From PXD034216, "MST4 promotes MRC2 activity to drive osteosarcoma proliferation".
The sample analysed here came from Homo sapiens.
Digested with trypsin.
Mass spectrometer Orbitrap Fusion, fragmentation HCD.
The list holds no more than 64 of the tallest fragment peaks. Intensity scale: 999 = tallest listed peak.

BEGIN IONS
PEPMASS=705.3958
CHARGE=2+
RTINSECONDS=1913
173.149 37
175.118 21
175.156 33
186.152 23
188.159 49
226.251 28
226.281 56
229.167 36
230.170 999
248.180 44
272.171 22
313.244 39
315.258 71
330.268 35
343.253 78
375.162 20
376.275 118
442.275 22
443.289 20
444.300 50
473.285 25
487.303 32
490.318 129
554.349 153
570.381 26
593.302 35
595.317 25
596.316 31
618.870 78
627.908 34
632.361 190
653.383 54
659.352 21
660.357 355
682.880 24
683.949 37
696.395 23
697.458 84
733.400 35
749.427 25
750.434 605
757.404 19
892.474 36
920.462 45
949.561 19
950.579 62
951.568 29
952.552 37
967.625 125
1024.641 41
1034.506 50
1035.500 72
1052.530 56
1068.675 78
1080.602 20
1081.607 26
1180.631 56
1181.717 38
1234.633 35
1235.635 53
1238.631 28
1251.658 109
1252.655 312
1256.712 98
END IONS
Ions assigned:
376.275 → y1
490.318 → y2
653.383 → y3
750.434 → y4
554.349 → y5(2+)
618.870 → y6(2+)
660.357 → b3
757.404 → b4
733.400 → y4-NH3
632.361 → a3
696.395 → precursor-H2O(2+)
375.162 → internal PYN
230.170 → intact tag
Likeliest peptide: [Acetyl]-MEK[TMT6plex]PYNK[TMT6plex]
ID confidence: 0.99
Chemical formula: C58[13C]8H106N12[15N]2O17S | Theoretical neutral mass: 1408.7790 Da | Intensity explained: 53% | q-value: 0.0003